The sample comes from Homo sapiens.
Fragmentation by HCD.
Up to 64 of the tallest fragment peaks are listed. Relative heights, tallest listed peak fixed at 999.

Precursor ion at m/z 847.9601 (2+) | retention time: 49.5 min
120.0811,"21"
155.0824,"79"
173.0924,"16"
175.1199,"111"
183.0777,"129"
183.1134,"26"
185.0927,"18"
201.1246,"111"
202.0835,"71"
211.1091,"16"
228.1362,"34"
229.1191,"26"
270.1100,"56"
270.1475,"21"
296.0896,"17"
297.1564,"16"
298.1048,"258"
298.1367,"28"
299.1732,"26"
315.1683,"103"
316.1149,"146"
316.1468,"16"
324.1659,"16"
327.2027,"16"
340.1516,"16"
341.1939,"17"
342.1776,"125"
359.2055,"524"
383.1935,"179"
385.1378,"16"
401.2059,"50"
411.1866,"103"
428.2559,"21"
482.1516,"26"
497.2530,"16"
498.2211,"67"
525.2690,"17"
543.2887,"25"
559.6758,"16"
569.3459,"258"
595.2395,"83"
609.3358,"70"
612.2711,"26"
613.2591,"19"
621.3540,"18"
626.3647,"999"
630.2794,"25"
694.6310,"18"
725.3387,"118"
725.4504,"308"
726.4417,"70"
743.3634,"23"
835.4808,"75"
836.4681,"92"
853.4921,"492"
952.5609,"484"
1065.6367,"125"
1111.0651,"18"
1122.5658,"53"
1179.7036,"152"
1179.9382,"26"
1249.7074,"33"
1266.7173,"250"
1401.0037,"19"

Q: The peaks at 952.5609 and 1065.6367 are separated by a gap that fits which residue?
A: The distance between the peaks is 113.0758, which fits the residue mass of leucine or isoleucine (L/I), 113.0841.

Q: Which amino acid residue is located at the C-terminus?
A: Arginine, R.

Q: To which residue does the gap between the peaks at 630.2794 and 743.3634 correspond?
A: Taking the difference yields 113.0840, in agreement with leucine or isoleucine (L/I), residue mass 113.0841.

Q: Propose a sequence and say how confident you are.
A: EADISNLVQVGPLPSR
Confidence: 99%
Competing matches: none close

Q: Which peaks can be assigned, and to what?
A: 155.0824 = int(GP) | 173.0924 = a2 | 175.1199 = y1 | 183.0777 = b2-H2O | 183.1134 = int(IS-H2O) | 185.0927 = int(PS) | 201.1246 = int(IS) | 202.0835 = int(SN) | 228.1362 = int(NL) | 229.1191 = int(DI) | 297.1564 = int(ISN-H2O) | 298.1048 = b3-H2O | 315.1683 = int(ISN) | 316.1149 = b3 | 327.2027 = int(NLV) | 341.1939 = y3-H2O | 342.1776 = y3-NH3 | 359.2055 = y3 | 411.1866 = b4-H2O | 428.2559 = int(ISNL) | 498.2211 = b5-H2O | 569.3459 = y5 | 609.3358 = y6-NH3 | 612.2711 = b6-H2O | 626.3647 = y6 | 630.2794 = b6 | 725.3387 = b7-H2O | 743.3634 = b7 | 835.4808 = y8-H2O | 836.4681 = y8-NH3 | 853.4921 = y8 | 952.5609 = y9 | 1065.6367 = y10 | 1179.7036 = y11 | 1249.7074 = y12-NH3 | 1266.7173 = y12